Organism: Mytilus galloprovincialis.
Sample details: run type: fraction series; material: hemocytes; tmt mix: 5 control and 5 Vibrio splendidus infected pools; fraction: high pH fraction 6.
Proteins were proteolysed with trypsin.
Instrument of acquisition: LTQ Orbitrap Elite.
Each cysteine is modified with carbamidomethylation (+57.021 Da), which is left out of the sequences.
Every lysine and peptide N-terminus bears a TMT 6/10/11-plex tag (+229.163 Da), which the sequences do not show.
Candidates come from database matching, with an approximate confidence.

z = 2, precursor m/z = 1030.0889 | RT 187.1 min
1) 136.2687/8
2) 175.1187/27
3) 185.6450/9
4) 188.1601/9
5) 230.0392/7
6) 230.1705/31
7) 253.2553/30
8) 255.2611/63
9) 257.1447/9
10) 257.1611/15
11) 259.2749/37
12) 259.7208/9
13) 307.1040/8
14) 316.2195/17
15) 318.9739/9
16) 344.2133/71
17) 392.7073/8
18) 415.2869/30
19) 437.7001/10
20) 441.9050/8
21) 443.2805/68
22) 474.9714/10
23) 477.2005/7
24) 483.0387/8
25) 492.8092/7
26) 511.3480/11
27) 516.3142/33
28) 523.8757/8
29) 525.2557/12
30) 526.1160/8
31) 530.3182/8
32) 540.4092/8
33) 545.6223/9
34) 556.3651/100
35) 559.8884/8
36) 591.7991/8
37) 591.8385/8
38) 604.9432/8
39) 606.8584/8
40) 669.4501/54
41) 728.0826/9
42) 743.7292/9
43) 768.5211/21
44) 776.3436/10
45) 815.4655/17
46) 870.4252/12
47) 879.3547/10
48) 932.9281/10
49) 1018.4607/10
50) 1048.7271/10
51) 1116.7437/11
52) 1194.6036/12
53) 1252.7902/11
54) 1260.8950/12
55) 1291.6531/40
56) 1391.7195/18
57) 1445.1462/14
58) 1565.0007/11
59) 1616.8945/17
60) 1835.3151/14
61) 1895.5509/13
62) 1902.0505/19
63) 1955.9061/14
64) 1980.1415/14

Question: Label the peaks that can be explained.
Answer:
175.1187: y1 +R
516.3142: y4 +ELV
815.4655: y7 +ALD
1194.6036: y10 +SYE
1291.6531: y11 +P
1616.8945: y14 +LLV
344.2133: b1 +N
443.2805: b2 +V
556.3651: b3 +L
669.4501: b4 +L
768.5211: b5 +V
257.1611: y2-NH3
316.2195: a1
415.2869: a2
477.2005: internal-PSYE
230.1705: tag ion

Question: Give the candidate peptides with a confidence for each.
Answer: NVLLVPSYEALDELVR - 0.99